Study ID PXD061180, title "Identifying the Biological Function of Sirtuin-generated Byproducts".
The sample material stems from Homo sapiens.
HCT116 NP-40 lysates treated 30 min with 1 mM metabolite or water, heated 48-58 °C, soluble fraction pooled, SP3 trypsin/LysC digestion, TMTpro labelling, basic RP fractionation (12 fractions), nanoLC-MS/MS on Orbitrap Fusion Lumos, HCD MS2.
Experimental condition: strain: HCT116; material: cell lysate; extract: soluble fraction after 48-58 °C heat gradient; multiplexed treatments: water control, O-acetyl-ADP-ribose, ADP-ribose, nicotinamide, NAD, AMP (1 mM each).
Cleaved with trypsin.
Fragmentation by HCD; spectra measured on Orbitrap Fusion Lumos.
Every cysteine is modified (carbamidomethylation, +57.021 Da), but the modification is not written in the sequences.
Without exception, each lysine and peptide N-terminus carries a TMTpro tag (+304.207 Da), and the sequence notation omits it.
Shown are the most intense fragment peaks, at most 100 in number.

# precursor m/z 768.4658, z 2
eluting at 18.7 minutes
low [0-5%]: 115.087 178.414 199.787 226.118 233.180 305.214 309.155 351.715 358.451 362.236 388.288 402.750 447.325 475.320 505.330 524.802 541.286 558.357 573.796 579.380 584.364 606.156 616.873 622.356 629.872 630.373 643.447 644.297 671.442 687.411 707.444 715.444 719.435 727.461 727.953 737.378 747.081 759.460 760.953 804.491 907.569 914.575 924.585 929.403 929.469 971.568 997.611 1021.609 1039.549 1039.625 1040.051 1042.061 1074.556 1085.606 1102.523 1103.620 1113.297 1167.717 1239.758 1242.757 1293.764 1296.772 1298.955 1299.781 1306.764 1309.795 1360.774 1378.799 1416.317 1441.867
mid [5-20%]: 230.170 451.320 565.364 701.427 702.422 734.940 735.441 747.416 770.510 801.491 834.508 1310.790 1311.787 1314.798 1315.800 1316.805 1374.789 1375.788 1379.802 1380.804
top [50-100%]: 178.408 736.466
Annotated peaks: {"tag ion": 305.214, "b1": 362.236, "a2": 447.325, "y1": 451.320, "b2": 475.320, "b3-CH4SO": 558.357, "y2": 565.364, "b3": 622.356, "b4-CH4SO": 671.442, "y3": 702.422, "a4": 707.444, "b4": 735.441, "parent-CH4SO(2+)": 736.466, "parent-H2O(2+)": 759.460, "b5-CH4SO": 770.510, "y4": 801.491, "b5": 834.508, "b6-CH4SO": 907.569, "y5": 914.575, "b6": 971.568, "y6-CH4SO": 997.611, "b7-CH4SO": 1021.609, "b7": 1085.606}
Leading candidate: GLM(ox)LVHNK
Match confidence: 0.99
PTMs: oxidation on M3
Chemical formula: C56[13C]14H120N14[15N]4O17S
Mass error: +1.3 ppm
Bonds covered: 7 of 7
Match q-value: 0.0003
Protein: Glucosamine-6-phosphate deaminase 1 (GNPDA1, P46926)
Organism: Homo sapiens